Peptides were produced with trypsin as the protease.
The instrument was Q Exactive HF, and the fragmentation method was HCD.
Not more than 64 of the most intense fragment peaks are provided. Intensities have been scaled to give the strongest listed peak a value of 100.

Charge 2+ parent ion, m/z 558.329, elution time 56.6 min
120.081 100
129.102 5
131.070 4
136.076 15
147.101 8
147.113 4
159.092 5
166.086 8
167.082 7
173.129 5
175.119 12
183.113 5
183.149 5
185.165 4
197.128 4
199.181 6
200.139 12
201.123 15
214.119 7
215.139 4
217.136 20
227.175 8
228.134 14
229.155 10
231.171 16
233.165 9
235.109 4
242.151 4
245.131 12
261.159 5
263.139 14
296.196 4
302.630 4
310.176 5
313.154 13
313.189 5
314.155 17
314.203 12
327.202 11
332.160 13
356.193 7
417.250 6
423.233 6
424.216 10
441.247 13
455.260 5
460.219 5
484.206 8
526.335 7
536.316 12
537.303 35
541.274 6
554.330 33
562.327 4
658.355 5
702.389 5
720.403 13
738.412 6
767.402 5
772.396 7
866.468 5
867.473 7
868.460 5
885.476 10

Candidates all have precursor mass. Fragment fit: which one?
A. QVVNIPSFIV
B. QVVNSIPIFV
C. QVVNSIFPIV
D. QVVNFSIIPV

Answer: A, QVVNIPSFIV.

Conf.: 0.99
Fragment annotation: 120.081 imm F, 200.139 a2+, 214.119 int. VN, 228.134 b2+, 231.171 y2+, 233.165 int. FI-CO, 235.109 int. SF, 261.159 int. FI, 310.176 b3-NH3+, 313.189 int. VVN, 327.202 b3+, 332.160 int. PSF, 423.233 b4-H2O+, 424.216 b4-NH3+, 441.247 b4+, 526.335 a5+, 536.316 b5-H2O+, 537.303 b5-NH3+, 554.330 b5+, 562.327 y5+, 720.403 b7-H2O+, 738.412 b7+, 867.473 b8-H2O+, 868.460 b8-NH3+, 885.476 b8+